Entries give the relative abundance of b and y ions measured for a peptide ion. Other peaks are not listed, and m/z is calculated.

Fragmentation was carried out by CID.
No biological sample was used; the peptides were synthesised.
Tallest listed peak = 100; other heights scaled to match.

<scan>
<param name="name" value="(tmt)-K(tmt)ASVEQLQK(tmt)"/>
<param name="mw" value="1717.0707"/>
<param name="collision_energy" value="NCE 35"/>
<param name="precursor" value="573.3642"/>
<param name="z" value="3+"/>
<mz>188.642 294.218 329.736 373.242 376.276 422.786 487.308 504.334 530.814 551.337 566.332 587.428 607.879 617.418 671.908 745.497 844.566 874.520 973.608 1060.620 1101.667 1131.657 1214.751</mz>
<intensity>2.0 3.0 4.0 21.0 49.0 17.0 51.0 64.0 6.0 100.0 3.0 4.0 40.0 35.0 23.0 23.0 7.0 14.0 10.0 3.0 4.0 2.0 2.0</intensity>
<annotation>"y1^2" "b1^2" "b2^2" "y4^2" "y1" "b4^2" "b5^2" "y2" "y7^2" "b6^2" "y8^2" "b1" "b7^2" "y3" "b8^2" "b3" "b4" "y5" "b5" "y7" "b6" "y8" "b7"</annotation>
</scan>

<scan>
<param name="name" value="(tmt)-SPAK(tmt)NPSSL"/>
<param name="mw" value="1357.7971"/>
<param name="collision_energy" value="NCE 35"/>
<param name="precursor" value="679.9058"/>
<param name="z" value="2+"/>
<mz>317.202 403.219 421.779 478.800 485.292 517.262 521.808 527.326 570.843 614.359 842.550 874.520 945.557 956.593 1042.609</mz>
<intensity>43.0 8.0 22.0 100.0 6.0 3.0 24.0 16.0 48.0 48.0 11.0 10.0 4.0 26.0 95.0</intensity>
<annotation>"b1" "y4" "b4^2" "b5^2" "b3" "y5" "y8^2" "b6^2" "b7^2" "b8^2" "b4" "y6" "y7" "b5" "y8"</annotation>
</scan>

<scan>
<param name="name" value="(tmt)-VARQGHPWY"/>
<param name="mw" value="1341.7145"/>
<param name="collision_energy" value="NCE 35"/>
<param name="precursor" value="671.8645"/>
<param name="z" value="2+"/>
<mz>301.640 329.239 330.150 342.721 368.160 371.232 400.276 439.762 465.213 488.288 507.749 556.377 581.328 602.272 659.294 684.435 741.457 787.352 878.516 943.453 1014.490</mz>
<intensity>4.0 5.0 2.0 2.0 7.0 2.0 4.0 33.0 48.0 34.0 2.0 9.0 89.0 8.0 3.0 4.0 10.0 2.0 100.0 3.0 12.0</intensity>
<annotation>"y4^2" "b1" "y5^2" "b4^2" "y2" "b5^2" "b2" "b6^2" "y3" "b7^2" "y8^2" "b3" "b8^2" "y4" "y5" "b4" "b5" "y6" "b6" "y7" "y8"</annotation>
</scan>

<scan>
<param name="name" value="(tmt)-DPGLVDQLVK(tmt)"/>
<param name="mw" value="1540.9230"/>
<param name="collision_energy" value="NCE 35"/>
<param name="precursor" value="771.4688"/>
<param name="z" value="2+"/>
<mz>345.197 376.276 442.250 475.344 499.271 588.428 599.374 612.355 711.424 716.487 826.451 831.514 930.582 954.509 1043.666 1067.593 1100.688 1166.662 1197.740</mz>
<intensity>77.0 39.0 2.0 19.0 7.0 15.0 16.0 26.0 18.0 67.0 78.0 28.0 16.0 12.0 6.0 23.0 2.0 26.0 100.0</intensity>
<annotation>"b1" "y1" "b2" "y2" "b3" "y3" "y9^2" "b4" "b5" "y4" "b6" "y5" "y6" "b7" "y7" "b8" "y8" "b9" "y9"</annotation>
</scan>

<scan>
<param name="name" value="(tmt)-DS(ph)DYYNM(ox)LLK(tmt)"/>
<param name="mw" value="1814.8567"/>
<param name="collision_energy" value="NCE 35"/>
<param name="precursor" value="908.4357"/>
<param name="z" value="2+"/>
<mz>345.197 376.276 432.265 489.360 512.195 513.796 595.328 602.444 627.222 652.842 736.341 749.479 790.286 863.522 953.349 1026.586 1067.392 1189.649 1214.427 1304.676 1327.511 1440.596 1471.674</mz>
<intensity>40.2 85.6 3.1 22.7 15.5 11.3 4.1 42.2 72.2 2.1 28.9 41.2 39.2 79.4 26.8 26.8 23.7 100.0 20.6 36.1 16.5 38.1 25.8</intensity>
<annotation>"b1" "y1" "y5^2" "y2" "b2" "y6^2" "y7^2" "y3" "b3" "y8^2" "y9^2" "y4" "b4" "y5" "b5" "y6" "b6" "y7" "b7" "y8" "b8" "b9" "y9"</annotation>
</scan>

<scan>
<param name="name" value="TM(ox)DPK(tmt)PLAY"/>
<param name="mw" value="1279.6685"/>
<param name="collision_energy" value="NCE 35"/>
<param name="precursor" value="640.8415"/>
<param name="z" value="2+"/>
<mz>249.090 253.118 364.117 458.244 459.287 463.255 514.786 516.800 550.305 590.318 818.428 820.513 917.566 1028.565 1032.593</mz>
<intensity>4.0 1.0 8.0 1.0 6.0 22.0 38.0 3.0 100.0 2.0 29.0 1.0 20.0 1.0 16.0</intensity>
<annotation>"b2" "y2" "b3" "b6^2" "y6^2" "y4" "b7^2" "y7^2" "b8^2" "y8^2" "b5" "y5" "y6" "b7" "y7"</annotation>
</scan>

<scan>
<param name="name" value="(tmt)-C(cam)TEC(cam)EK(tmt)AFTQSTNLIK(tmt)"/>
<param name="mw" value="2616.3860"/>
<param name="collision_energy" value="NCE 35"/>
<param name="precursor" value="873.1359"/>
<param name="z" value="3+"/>
<mz>358.747 376.276 390.201 489.360 491.249 567.340 602.444 620.291 633.815 669.333 676.393 716.487 742.868 780.322 793.391 817.534 855.022 857.421 900.937 904.567 909.364 919.543 951.461 999.558 1008.482 1032.625 1064.080 1065.024 1114.604 1121.566 1133.673 1266.622 1280.741 1337.659 1351.778 1484.728 1585.776 1713.834</mz>
<intensity>3.9 56.6 9.2 36.8 9.2 1.3 23.7 23.7 44.7 59.2 1.3 31.6 56.6 7.9 48.7 31.6 55.3 52.6 22.4 43.4 23.7 7.9 22.4 26.3 59.2 22.4 6.6 100.0 34.2 63.1 36.8 6.6 15.8 6.6 10.5 6.6 2.6 1.3</intensity>
<annotation>"y4^2" "y1" "b1" "y2" "b2" "y8^2" "y3" "b3" "b6^2" "b7^2" "y10^2" "y4" "b8^2" "b4" "b9^2" "y5" "y11^2" "b10^2" "b11^2" "y6" "b5" "y12^2" "b12^2" "y13^2" "b13^2" "y7" "y14^2" "b14^2" "y15^2" "b15^2" "y8" "b6" "y9" "b7" "y10" "b8" "b9" "b10"</annotation>
</scan>

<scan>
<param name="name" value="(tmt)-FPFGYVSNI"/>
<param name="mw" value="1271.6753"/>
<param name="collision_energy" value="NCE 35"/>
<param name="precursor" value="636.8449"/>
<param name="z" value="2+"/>
<mz>246.145 333.177 377.239 432.245 595.309 621.360 652.330 678.381 841.445 896.451 940.513 1027.545 1141.588</mz>
<intensity>14.0 38.0 32.0 34.0 8.0 24.0 6.0 8.0 82.0 26.0 100.0 30.0 10.0</intensity>
<annotation>"y2" "y3" "b1" "y4" "y5" "b3" "y6" "b4" "b5" "y8" "b6" "b7" "b8"</annotation>
</scan>

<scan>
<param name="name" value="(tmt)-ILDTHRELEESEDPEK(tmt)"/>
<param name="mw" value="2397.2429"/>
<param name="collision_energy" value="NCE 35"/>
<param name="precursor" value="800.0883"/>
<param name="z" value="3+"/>
<mz>343.254 376.276 456.338 571.365 602.371 604.353 668.875 717.398 733.396 776.912 841.433 846.441 898.947 914.450 933.473 1011.995 1028.505 1062.515</mz>
<intensity>1.4 8.7 1.4 17.4 60.9 2.9 8.7 4.3 10.1 4.3 8.7 1.4 100.0 23.2 2.9 4.3 5.8 2.9</intensity>
<annotation>"b1" "y1" "b2" "b3" "y3" "b8^2" "b9^2" "y4" "b10^2" "b11^2" "b12^2" "y5" "b13^2" "y13^2" "y6" "b15^2" "y15^2" "y7"</annotation>
</scan>

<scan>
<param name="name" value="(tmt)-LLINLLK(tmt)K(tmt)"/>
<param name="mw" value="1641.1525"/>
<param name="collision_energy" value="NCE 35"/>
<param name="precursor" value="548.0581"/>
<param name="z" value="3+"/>
<mz>188.642 343.254 367.270 376.276 423.812 456.338 480.355 537.376 569.422 593.918 633.949 650.460 683.465 733.534 796.549 846.618 909.633 959.702 1073.745</mz>
<intensity>5.3 40.8 11.8 31.6 11.8 59.2 68.4 35.5 25.0 81.6 14.5 100.0 15.8 27.6 9.2 7.9 5.3 2.6 5.3</intensity>
<annotation>"y1^2" "b1" "y2^2" "y1" "y3^2" "b2" "y4^2" "y5^2" "b3" "y6^2" "b7^2" "y7^2" "b4" "y2" "b5" "y3" "b6" "y4" "y5"</annotation>
</scan>

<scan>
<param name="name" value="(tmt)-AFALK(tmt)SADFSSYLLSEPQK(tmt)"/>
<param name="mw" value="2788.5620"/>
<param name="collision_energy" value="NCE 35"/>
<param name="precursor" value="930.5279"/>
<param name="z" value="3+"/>
<mz>301.207 376.276 448.276 495.331 504.334 519.313 538.847 574.366 601.387 603.850 632.397 705.413 730.430 748.929 792.445 817.462 821.930 857.448 873.977 987.061 989.655 1030.577 1043.630 1076.687 1079.593 1095.098 1136.135 1143.625 1147.724 1171.654 1206.693 1207.654 1245.188 1262.751 1293.725 1380.757 1409.819 1496.851 1527.826 1583.883 1642.853 1860.031</mz>
<intensity>3.0 15.0 2.0 4.0 3.0 3.0 3.0 6.0 100.0 2.0 67.0 10.0 16.0 13.0 16.0 42.0 2.0 2.0 34.0 45.0 1.0 19.0 9.0 2.0 3.0 49.0 2.0 1.0 1.0 4.0 8.0 8.0 3.0 4.0 3.0 4.0 1.0 1.0 14.0 1.0 1.0 1.0</intensity>
<annotation>"b1" "y1" "b2" "b5^2" "y2" "b3" "b6^2" "b7^2" "y3" "y8^2" "b4" "b9^2" "y4" "b10^2" "b11^2" "y5" "y12^2" "y13^2" "b12^2" "b14^2" "b5" "b15^2" "y7" "b6" "y15^2" "b16^2" "y16^2" "b17^2" "b7" "y17^2" "y8" "b18^2" "y18^2" "b8" "y9" "y10" "b9" "b10" "y11" "b11" "y12" "b13"</annotation>
</scan>

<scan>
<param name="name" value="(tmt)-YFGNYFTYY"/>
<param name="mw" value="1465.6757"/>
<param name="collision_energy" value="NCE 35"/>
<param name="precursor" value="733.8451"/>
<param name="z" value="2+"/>
<mz>345.145 446.192 593.261 711.366 874.430 1021.498 1122.546 1285.609</mz>
<intensity>50.0 20.0 30.0 30.0 50.0 70.0 100.0 10.0</intensity>
<annotation>"y2" "y3" "y4" "b4" "b5" "b6" "b7" "b8"</annotation>
</scan>